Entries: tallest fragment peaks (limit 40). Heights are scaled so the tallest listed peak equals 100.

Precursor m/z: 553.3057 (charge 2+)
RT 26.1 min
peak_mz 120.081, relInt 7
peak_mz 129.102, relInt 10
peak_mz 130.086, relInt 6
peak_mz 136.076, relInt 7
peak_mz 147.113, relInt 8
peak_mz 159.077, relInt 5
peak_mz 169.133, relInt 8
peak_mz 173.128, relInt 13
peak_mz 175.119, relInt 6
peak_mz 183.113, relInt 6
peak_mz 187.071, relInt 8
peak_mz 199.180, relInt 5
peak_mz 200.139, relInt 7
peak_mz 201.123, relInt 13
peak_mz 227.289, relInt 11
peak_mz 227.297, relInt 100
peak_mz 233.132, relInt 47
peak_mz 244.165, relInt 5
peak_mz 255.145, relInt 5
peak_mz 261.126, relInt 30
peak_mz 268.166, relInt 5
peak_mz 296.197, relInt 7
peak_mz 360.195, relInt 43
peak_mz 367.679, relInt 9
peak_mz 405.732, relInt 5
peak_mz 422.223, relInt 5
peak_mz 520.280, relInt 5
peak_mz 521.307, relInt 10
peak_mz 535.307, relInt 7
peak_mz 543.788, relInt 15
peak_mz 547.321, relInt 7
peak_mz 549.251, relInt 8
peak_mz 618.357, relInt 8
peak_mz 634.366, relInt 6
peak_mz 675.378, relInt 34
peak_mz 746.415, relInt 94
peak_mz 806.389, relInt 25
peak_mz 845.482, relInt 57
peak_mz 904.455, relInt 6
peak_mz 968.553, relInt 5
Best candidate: M(+15.99)LVAGATSIAR (prob. 99%)
Mods: oxidation on M1
Elemental formula: C46H84N14O15S
Monoisotopic mass: 1104.5961 Da
Explained intensity: 56%
Organism: Homo sapiens
Precursor neutral mass: 1104.597 Da
Stretches of unproven order: M1-L2, T7-A10
Ion assignments:
peak_mz 120.081, relInt 7, annotation ?
peak_mz 129.102, relInt 10, annotation ?
peak_mz 130.086, relInt 6, annotation ?
peak_mz 136.076, relInt 7, annotation ?
peak_mz 147.113, relInt 8, annotation ?
peak_mz 159.077, relInt 5, annotation ?
peak_mz 169.133, relInt 8, annotation ?
peak_mz 173.128, relInt 13, annotation int. SI-CO
peak_mz 175.119, relInt 6, annotation y1
peak_mz 183.113, relInt 6, annotation int. SI-H2O
peak_mz 187.071, relInt 8, annotation ?
peak_mz 199.180, relInt 5, annotation ?
peak_mz 200.139, relInt 7, annotation ?
peak_mz 201.123, relInt 13, annotation int. SI
peak_mz 227.289, relInt 11, annotation ?
peak_mz 227.297, relInt 100, annotation ?
peak_mz 233.132, relInt 47, annotation a2
peak_mz 244.165, relInt 5, annotation ?
peak_mz 255.145, relInt 5, annotation ?
peak_mz 261.126, relInt 30, annotation b2
peak_mz 268.166, relInt 5, annotation ?
peak_mz 296.197, relInt 7, annotation b3-CH4SO
peak_mz 360.195, relInt 43, annotation b3
peak_mz 367.679, relInt 9, annotation ?
peak_mz 405.732, relInt 5, annotation ?
peak_mz 422.223, relInt 5, annotation ?
peak_mz 520.280, relInt 5, annotation ?
peak_mz 521.307, relInt 10, annotation precursor-CH4SO^2
peak_mz 535.307, relInt 7, annotation ?
peak_mz 543.788, relInt 15, annotation ?
peak_mz 547.321, relInt 7, annotation y5
peak_mz 549.251, relInt 8, annotation ?
peak_mz 618.357, relInt 8, annotation y6
peak_mz 634.366, relInt 6, annotation ?
peak_mz 675.378, relInt 34, annotation y7
peak_mz 746.415, relInt 94, annotation y8
peak_mz 806.389, relInt 25, annotation ?
peak_mz 845.482, relInt 57, annotation y9
peak_mz 904.455, relInt 6, annotation ?
peak_mz 968.553, relInt 5, annotation ?

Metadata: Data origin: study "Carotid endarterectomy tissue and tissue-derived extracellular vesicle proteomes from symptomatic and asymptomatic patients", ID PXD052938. Sampled organism(s): Homo sapiens. Protease used: trypsin. Recorded with HCD fragmentation (instrument: Orbitrap Exploris 480).